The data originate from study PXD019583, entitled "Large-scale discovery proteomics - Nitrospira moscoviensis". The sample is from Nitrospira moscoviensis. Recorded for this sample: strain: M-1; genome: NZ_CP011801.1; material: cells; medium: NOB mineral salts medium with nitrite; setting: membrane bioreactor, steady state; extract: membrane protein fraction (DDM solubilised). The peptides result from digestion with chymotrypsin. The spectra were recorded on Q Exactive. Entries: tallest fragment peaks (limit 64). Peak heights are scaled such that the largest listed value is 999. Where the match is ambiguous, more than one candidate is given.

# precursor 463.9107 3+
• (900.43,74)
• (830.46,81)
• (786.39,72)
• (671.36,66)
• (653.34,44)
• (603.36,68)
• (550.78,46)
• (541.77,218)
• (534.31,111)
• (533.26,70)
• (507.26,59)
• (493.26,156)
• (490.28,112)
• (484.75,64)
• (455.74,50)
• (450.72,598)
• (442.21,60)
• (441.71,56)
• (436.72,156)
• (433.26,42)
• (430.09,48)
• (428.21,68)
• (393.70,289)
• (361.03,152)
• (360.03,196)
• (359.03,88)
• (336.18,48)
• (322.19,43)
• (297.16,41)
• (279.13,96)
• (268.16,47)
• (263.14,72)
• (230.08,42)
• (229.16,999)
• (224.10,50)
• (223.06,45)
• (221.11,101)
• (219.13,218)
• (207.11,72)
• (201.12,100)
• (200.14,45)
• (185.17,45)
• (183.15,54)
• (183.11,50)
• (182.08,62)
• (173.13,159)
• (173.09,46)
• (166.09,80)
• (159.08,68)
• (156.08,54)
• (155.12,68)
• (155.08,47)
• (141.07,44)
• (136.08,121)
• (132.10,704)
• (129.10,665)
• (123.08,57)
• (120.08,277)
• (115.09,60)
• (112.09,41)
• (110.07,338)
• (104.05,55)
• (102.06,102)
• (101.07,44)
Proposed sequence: RYLTHDNISASL (confidence 0.99)
Mods: none
Molecular formula: C60H96N18O20
Calculated monoisotopic mass: 1388.7048 Da
Error: +3.9 ppm
Source protein: Transporter (NITMOv2_1616, A0A0K2GAS0)
Order not fixed by the main ion series: R1-L3
Peak annotations: 110.07 imm H | 112.09 imm R-NH3 | 132.10 y1 | 136.08 imm Y | 141.07 int SA-H2O | 159.08 int SA | 201.12 y2-H2O | 219.13 y2 | 230.08 int DN | 336.18 b5++ | 393.70 b6++ | 433.26 b3 | 441.71 b7-H2O++ | 442.21 b7-NH3++ | 450.72 b7++ | 490.28 y5 | 507.26 b8++ | 534.31 b4 | 541.77 b9-H2O++ | 550.78 b9++ | 671.36 b5 | 786.39 b6 | 900.43 b7